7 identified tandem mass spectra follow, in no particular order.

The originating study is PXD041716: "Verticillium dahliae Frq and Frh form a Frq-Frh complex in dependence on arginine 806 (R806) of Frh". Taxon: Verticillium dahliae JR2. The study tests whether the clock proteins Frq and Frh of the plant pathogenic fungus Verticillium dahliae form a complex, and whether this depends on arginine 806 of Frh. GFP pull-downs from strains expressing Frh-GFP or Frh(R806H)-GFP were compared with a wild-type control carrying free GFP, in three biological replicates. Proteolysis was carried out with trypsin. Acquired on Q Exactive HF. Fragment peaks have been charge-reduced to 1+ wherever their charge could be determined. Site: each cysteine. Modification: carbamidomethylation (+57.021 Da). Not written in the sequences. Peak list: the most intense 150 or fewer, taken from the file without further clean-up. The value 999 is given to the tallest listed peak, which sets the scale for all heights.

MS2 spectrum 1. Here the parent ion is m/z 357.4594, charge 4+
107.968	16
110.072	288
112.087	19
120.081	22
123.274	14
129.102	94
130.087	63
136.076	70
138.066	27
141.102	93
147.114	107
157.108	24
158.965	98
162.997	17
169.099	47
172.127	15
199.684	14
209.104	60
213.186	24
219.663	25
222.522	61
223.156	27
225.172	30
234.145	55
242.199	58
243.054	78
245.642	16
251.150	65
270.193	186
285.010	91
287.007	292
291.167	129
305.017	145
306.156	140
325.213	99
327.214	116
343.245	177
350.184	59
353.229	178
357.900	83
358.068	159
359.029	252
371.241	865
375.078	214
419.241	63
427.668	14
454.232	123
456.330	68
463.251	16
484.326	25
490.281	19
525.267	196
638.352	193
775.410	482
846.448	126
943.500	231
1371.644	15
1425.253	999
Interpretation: RLTIPAHLAYGSK - very high, 99%
Theoretical neutral mass: 1425.8092 Da
Fragment assignments: 110.072 (immonium H), 112.087 (immonium R-17), 129.102 (y1-18), 130.087 (y1-17), 136.076 (immonium Y), 141.102 (int. PA-28), 147.114 (y1), 169.099 (int. PA), 209.104 (int. AH), 223.156 (int. HL-28), 234.145 (y2), 242.199 (a2), 251.150 (int. HL), 270.193 (b2), 291.167 (y3), 306.156 (int. PAH), 343.245 (a3), 353.229 (b3-18), 371.241 (b3), 419.241 (int. IPAH), 454.232 (y4), 456.330 (a4), 463.251 (y9-18^2+), 484.326 (b4), 490.281 (int. PAHLA), 525.267 (y5), 638.352 (y6), 775.410 (y7), 846.448 (y8), 943.500 (y9)

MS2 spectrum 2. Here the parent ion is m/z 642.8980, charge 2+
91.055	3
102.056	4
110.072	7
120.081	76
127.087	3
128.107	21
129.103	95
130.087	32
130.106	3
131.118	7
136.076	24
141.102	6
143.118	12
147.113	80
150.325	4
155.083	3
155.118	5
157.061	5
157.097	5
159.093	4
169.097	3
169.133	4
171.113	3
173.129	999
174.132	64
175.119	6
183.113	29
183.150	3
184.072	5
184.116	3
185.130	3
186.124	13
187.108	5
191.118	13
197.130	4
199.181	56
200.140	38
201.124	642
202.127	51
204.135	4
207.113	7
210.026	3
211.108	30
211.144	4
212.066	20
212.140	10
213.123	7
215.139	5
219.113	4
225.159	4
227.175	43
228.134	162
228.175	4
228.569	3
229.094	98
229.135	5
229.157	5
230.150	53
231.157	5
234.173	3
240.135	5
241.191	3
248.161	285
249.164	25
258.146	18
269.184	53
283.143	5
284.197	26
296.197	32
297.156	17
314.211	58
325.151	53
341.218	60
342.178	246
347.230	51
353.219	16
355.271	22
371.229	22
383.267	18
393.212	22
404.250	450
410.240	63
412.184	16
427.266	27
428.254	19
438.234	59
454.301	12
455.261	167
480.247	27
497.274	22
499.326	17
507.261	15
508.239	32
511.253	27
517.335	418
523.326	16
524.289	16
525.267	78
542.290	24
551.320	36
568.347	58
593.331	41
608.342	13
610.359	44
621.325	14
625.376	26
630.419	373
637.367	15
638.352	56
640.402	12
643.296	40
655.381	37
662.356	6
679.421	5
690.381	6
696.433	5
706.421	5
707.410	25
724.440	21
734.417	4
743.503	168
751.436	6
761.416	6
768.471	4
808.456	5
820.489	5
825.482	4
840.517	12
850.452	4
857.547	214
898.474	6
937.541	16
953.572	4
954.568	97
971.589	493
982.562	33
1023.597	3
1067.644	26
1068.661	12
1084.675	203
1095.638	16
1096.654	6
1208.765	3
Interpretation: SLINNLIIGVTK - very high, 99%
Theoretical neutral mass: 1283.7813 Da
From protein: Large ribosomal subunit protein uL6 alpha-beta domain-containing protein (BJF96_g2285, A0A2J8ETP8)
Position in protein: 73-84
Fragment assignments: 129.103 (y1-18), 130.087 (y1-17), 130.106 (y1-18 13C), 143.118 (int. IG-28), 147.113 (y1), 157.097 (int. GV), 171.113 (int. IG), 173.129 (a2), 174.132 (a2 13C), 183.113 (b2-18), 184.116 (b2-18 13C), 199.181 (int. LI-28), 200.140 (int. IN-28), 201.124 (b2), 202.127 (b2 13C), 227.175 (int. LI), 228.134 (int. IN), 229.094 (int. NN), 230.150 (y2-18), 240.135 (int. GVT-18), 248.161 (y2), 249.164 (y2 13C), 258.146 (int. GVT), 284.197 (int. IIG), 296.197 (b3-18), 314.211 (b3), 341.218 (int. LIN), 342.178 (int. INN), 347.230 (y3), 371.229 (int. IGVT), 383.267 (int. IIGV), 404.250 (y4), 410.240 (b4-18), 428.254 (b4), 454.301 (int. NLII), 455.261 (int. LINN), 499.326 (y5-18), 517.335 (y5), 524.289 (b5-18), 525.267 (b5-17), 542.290 (b5), 630.419 (y6), 637.367 (b6-18), 638.352 (b6-17), 655.381 (b6), 743.503 (y7), 751.436 (b7-17), 840.517 (y8-17), 857.547 (y8), 953.572 (y9-18), 954.568 (y9-17), 971.589 (y9), 1067.644 (y10-17), 1084.675 (y10)

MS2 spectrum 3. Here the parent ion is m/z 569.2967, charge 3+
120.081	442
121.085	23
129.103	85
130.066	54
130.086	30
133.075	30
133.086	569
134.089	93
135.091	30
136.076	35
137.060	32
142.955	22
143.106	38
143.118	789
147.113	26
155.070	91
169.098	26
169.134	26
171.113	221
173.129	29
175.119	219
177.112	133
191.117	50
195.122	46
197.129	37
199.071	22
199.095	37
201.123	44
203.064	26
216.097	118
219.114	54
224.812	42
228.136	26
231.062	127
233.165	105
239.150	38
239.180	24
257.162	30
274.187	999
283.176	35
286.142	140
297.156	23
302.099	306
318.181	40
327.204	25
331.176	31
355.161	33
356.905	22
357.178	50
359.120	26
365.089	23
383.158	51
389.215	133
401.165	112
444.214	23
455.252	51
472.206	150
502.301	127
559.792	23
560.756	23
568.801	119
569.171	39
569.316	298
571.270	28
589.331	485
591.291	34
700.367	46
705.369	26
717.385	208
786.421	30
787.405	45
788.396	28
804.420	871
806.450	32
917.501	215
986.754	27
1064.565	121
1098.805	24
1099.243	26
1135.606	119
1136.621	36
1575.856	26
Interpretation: GIDDAVAFISQSLDVR - very high, 99%
Theoretical neutral mass: 1704.8683 Da
From protein: Phospholipase/carboxylesterase/thioesterase domain-containing protein (BJF96_g1858, A0A2J8CY54)
Position in protein: 236-251
Fragment assignments: 120.081 (immonium F), 121.085 (immonium F 13C), 143.118 (a2), 171.113 (b2), 173.129 (int. IS-28), 175.119 (y1), 191.117 (int. AF-28), 201.123 (int. IS), 216.097 (int. SQ), 219.114 (int. AF), 231.062 (int. DD), 257.162 (y2-17), 274.187 (y2), 286.142 (b3), 302.099 (int. DDA), 318.181 (int. VAF), 357.178 (int. DAVA), 383.158 (b4-18), 389.215 (y3), 401.165 (b4), 472.206 (b5), 502.301 (y4), 559.792 (y10-17^2+), 571.270 (b6), 589.331 (y5), 700.367 (y6-17), 717.385 (y6), 786.421 (y7-18), 787.405 (y7-17), 804.420 (y7), 917.501 (y8), 1064.565 (y9), 1135.606 (y10)

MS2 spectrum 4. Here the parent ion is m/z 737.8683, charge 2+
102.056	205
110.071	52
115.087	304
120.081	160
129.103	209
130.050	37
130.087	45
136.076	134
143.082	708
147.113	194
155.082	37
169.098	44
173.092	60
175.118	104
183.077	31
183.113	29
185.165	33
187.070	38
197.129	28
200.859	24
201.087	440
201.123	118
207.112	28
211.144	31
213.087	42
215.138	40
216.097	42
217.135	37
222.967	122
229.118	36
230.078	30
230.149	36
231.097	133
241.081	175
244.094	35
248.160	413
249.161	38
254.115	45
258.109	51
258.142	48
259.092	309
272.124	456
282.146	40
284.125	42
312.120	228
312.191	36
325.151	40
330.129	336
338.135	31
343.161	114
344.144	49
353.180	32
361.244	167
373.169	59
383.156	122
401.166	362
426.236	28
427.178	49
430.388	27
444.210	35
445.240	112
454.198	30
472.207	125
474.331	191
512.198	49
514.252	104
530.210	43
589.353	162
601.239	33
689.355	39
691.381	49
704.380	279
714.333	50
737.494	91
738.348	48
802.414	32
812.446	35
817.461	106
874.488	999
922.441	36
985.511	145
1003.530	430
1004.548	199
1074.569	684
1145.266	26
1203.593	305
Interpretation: AAEEAEGLDDLITK - very high, 99%
Theoretical neutral mass: 1473.7199 Da
Fragment assignments: 102.056 (immonium E), 115.087 (a2), 129.103 (y1-18), 130.087 (y1-17), 143.082 (b2), 147.113 (y1), 173.092 (int. AE-28), 183.077 (int. AE-18), 187.070 (int. EG), 197.129 (int. IT-18), 201.087 (int. AE), 201.123 (int. LD-28), 215.138 (int. IT), 229.118 (int. LD), 230.149 (y2-18), 231.097 (int. EE-28), 241.081 (int. EE-18), 248.160 (y2), 254.115 (b3-18), 258.109 (int. AEG), 259.092 (int. EE), 272.124 (b3), 312.120 (int. AEE-18), 330.129 (int. AEE), 344.144 (int. LDD), 361.244 (y3), 373.169 (a4), 383.156 (b4-18), 401.166 (b4), 444.210 (a5), 454.198 (b5-18), 472.207 (b5), 474.331 (y4), 589.353 (y5), 601.239 (b6), 704.380 (y6), 817.461 (y7), 874.488 (y8), 985.511 (y9-18), 1003.530 (y9), 1074.569 (y10), 1203.593 (y11)

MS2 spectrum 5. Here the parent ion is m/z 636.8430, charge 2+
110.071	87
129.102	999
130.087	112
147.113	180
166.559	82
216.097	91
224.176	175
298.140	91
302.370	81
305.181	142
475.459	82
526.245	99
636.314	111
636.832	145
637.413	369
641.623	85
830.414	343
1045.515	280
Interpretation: KVSQPAELDASK - high, 90%
Theoretical neutral mass: 1271.6721 Da
Fragment assignments: 129.102 (y1-18), 130.087 (y1-17), 147.113 (y1), 298.140 (int. PAE), 305.181 (y3), 830.414 (y8), 1045.515 (y10)

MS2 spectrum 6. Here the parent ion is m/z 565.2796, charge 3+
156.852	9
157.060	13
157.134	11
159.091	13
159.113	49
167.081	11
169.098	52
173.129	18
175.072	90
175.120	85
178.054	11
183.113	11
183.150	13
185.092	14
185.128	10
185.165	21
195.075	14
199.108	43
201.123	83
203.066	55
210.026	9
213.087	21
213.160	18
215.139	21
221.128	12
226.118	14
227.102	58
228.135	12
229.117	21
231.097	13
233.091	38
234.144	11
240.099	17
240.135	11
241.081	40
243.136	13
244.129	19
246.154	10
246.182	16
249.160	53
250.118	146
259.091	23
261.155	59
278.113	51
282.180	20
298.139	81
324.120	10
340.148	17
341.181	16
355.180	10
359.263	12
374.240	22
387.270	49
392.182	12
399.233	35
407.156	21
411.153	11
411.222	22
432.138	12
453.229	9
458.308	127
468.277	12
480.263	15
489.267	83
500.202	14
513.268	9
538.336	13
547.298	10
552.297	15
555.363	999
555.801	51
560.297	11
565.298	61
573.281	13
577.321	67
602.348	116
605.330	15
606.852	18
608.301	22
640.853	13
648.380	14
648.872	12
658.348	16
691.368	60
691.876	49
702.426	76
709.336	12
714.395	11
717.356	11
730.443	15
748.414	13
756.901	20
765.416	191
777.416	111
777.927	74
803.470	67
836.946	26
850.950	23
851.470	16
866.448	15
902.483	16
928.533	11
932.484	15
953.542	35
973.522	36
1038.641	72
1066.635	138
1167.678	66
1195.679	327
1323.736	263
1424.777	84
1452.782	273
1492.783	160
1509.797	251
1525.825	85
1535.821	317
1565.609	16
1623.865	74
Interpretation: DSPEAINTTYIDINK - high, 90%
Theoretical neutral mass: 1692.8206 Da
Fragment assignments: 175.072 (a2), 203.066 (b2), 244.129 (y2-17), 261.155 (y2), 374.240 (y3), 411.153 (b4-18), 489.267 (y4), 500.202 (b5), 602.348 (y5), 765.416 (y6), 866.448 (y7)

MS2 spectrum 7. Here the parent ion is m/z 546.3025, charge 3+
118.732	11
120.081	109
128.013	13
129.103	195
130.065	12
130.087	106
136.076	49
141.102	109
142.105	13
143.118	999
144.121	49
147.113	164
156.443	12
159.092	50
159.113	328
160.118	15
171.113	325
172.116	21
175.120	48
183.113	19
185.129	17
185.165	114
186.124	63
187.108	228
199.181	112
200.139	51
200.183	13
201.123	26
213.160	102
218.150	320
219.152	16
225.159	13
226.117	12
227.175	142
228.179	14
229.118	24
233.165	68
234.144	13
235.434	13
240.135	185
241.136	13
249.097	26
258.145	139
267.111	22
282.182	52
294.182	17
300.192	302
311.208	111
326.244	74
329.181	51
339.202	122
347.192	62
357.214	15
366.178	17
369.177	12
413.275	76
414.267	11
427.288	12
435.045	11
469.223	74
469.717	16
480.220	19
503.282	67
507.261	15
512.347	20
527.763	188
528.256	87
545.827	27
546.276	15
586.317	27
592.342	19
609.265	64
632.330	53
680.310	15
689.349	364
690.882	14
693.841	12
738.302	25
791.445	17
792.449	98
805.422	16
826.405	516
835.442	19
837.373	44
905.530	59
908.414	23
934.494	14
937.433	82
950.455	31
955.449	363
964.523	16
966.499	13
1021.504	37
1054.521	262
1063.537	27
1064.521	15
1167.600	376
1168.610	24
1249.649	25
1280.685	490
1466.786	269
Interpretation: GLSVLLVEHGEGVEAK - very high, 99%
Theoretical neutral mass: 1635.8832 Da
Fragment assignments: 129.103 (y1-18), 130.087 (y1-17), 143.118 (a2), 144.121 (a2 13C), 147.113 (y1), 159.113 (int. SV-28), 160.118 (int. SV-28 13C), 171.113 (b2), 172.116 (b2 13C), 185.165 (int. VL-28), 187.108 (int. SV), 199.181 (int. LL-28), 200.139 (y2-18), 200.183 (int. LL-28 13C), 201.123 (y2-17), 213.160 (int. VL), 218.150 (y2), 219.152 (y2 13C), 227.175 (int. LL), 228.179 (int. LL 13C), 229.118 (int. VE), 240.135 (b3-18), 241.136 (b3-18 13C), 249.097 (int. EH-18), 258.145 (b3), 267.111 (int. EH), 282.182 (int. LSV-18), 300.192 (int. LSV), 326.244 (int. VLL), 329.181 (y3-18), 339.202 (b4-18), 347.192 (y3), 357.214 (b4), 366.178 (int. VEH), 413.275 (int. LSVL), 469.223 (y9-18^2+), 469.717 (y9-17^2+), 503.282 (y5), 527.763 (y10^2+), 632.330 (y6), 689.349 (y7), 826.405 (y8), 937.433 (y9-18), 955.449 (y9), 1054.521 (y10), 1167.600 (y11), 1168.610 (y11 13C), 1280.685 (y12), 1466.786 (y14)